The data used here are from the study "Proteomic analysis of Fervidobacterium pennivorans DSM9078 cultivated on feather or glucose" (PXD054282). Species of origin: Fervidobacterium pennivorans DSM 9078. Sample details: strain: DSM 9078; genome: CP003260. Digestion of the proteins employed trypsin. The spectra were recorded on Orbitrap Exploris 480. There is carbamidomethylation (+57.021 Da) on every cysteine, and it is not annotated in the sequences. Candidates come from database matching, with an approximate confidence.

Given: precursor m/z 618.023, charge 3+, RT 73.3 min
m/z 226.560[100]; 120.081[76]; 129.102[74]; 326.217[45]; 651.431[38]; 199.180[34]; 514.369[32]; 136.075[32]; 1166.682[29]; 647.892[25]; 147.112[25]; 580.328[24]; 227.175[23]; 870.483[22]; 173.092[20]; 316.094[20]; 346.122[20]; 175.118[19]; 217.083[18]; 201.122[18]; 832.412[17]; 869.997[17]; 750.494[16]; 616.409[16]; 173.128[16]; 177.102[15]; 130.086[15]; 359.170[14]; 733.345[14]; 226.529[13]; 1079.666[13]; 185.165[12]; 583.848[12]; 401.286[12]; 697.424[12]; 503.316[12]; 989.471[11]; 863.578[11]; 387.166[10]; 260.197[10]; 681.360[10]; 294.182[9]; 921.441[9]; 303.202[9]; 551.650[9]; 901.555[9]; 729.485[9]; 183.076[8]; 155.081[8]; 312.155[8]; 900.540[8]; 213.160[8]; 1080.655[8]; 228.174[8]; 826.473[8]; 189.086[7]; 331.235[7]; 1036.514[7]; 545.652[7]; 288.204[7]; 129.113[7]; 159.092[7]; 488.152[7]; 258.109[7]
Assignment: ISEEVKSSELVHLLLR, probability 99%
Elemental formula: C82H142N22O26 | Theoretical neutral mass: 1851.0466 Da | Backbone bonds with an ion: 13 of 15 | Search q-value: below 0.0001 | Organism: Fervidobacterium pennivorans | Observed mass: 1851.047 Da | Order not shown by the fragments: S8-E9
Peak identities:
- 175.118: y1
- 288.204: y2
- 401.286: y3
- 514.369: y4
- 651.431: y5
- 326.217: y5++
- 750.494: y6
- 863.578: y7
- 1079.666: y9
- 1166.682: y10
- 583.848: y10++
- 647.892: y11++
- 697.424: y12++
- 826.473: y14++
- 580.328: y15+++
- 201.122: b2
- 989.471: b9
- 312.155: b3-H2O
- 173.128: a2
- 346.122: int SEE
- 129.113: imm(R)